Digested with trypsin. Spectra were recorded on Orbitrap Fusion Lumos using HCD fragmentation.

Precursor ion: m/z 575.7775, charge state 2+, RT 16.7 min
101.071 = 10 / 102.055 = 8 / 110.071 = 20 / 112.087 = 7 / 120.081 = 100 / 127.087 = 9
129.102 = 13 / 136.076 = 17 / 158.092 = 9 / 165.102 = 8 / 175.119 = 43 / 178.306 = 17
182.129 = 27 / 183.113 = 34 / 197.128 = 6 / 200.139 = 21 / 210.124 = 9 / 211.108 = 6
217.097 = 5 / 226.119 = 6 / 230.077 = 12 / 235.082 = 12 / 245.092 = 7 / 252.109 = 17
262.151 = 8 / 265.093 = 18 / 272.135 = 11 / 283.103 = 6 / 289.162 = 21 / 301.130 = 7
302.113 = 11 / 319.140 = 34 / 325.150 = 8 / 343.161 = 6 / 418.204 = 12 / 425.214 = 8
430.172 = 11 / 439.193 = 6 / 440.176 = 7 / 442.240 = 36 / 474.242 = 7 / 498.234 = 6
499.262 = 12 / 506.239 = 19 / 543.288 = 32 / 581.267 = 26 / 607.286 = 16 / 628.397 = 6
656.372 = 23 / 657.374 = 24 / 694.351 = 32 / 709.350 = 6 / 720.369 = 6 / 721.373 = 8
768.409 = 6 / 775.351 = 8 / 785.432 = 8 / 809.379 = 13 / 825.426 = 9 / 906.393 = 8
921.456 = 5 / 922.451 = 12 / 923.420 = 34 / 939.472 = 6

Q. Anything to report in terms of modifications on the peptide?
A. None.

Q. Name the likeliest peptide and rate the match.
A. QVNDLYENR
Match confidence: secure, 99%
Alternatives: none close

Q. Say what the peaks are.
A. 175.119 -> y1, 923.420 -> y7, 694.351 -> y5, 581.267 -> y4, 200.139 -> a2, 289.162 -> y2, 136.076 -> imm Y, 809.379 -> y6, 418.204 -> y3, 272.135 -> y2-NH3, 101.071 -> a1, 210.124 -> b2-H2O, 158.092 -> y1-NH3, 325.150 -> b3-NH3, 906.393 -> y7-NH3, 102.055 -> imm E, 440.176 -> b4-NH3, 112.087 -> imm R-NH3, 211.108 -> b2-NH3, 343.161 -> internal NDL, 439.193 -> b4-H2O

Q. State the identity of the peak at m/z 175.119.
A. The peak at m/z 175.119 is the ion y1, which here means the last residue (R), charge 1+.